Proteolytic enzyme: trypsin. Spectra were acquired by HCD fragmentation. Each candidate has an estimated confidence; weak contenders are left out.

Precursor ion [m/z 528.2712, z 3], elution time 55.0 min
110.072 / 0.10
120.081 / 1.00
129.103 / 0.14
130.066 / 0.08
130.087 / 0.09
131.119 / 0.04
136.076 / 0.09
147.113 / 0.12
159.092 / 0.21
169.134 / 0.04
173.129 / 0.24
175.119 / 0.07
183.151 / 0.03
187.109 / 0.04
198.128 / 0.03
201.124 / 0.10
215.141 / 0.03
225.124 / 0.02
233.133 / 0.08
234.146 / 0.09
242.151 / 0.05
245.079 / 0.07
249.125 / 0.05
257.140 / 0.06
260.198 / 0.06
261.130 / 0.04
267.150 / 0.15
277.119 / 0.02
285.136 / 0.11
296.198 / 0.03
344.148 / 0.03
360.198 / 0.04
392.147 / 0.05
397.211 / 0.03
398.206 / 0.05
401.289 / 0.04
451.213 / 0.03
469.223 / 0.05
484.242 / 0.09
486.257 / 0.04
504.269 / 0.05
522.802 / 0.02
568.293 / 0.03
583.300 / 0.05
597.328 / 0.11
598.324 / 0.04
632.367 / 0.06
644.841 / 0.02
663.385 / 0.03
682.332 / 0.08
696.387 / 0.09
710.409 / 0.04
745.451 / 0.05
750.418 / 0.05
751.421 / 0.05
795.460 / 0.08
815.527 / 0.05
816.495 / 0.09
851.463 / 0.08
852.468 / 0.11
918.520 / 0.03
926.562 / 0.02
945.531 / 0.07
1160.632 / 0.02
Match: FFEDVEAIKDELK (confidence 99%)
Modifications: none
Molecular formula: C73H111N15O24
Cleavages seen: 9 of 12
Precursor neutral mass: 1581.792 Da
Residues the ladder does not order: E3-D4, D10-E11
Peaks accounted for:
- immonium F, 120.081
- y1-H2O, 129.103
- y1-NH3, 130.087
- y1, 147.113
- y2, 260.198
- a2, 267.150
- internal EDV, 344.148
- internal FED, 392.147
- y4-H2O, 486.257
- y4, 504.269
- y9^2, 522.802
- y5, 632.367
- y11^2, 644.841
- y6, 745.451
- y7, 816.495
- y8, 945.531